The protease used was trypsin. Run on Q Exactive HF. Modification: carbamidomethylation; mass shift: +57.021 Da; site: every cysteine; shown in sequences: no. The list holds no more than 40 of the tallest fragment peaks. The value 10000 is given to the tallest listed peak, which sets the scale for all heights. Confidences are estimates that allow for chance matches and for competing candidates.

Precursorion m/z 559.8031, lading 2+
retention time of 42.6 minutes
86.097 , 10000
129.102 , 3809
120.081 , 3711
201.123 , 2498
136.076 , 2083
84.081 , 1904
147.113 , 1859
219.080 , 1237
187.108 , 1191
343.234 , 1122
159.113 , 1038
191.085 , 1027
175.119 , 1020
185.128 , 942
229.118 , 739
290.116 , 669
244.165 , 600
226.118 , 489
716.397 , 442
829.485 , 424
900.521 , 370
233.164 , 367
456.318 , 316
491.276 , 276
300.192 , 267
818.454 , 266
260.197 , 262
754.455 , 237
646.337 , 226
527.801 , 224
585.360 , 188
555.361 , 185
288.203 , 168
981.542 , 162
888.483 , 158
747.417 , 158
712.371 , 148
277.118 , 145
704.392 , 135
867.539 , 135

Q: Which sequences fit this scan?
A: M[Oxidation]AALMELPVK
Probability correct: 99%
Could also be: nothing close

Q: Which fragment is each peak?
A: 84.081 = imm. K-NH3, 86.097 = imm. L/I, 129.102 = y1-H2O, 147.113 = y1, 185.128 = internal AL, 191.085 = a2, 219.080 = b2, 226.118 = b3-CH4SO, 290.116 = b3, 343.234 = y3, 456.318 = y4, 527.801 = prec-CH4SO++, 585.360 = y5, 712.371 = b7-CH4SO, 716.397 = y6, 829.485 = y7, 900.521 = y8

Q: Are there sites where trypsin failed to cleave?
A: No missed sites.

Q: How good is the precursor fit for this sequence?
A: The error is +3.7 ppm relative to the theoretical m/z of 559.8010.

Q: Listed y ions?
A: y1, y3, y4, y5, y6, y7 and y8.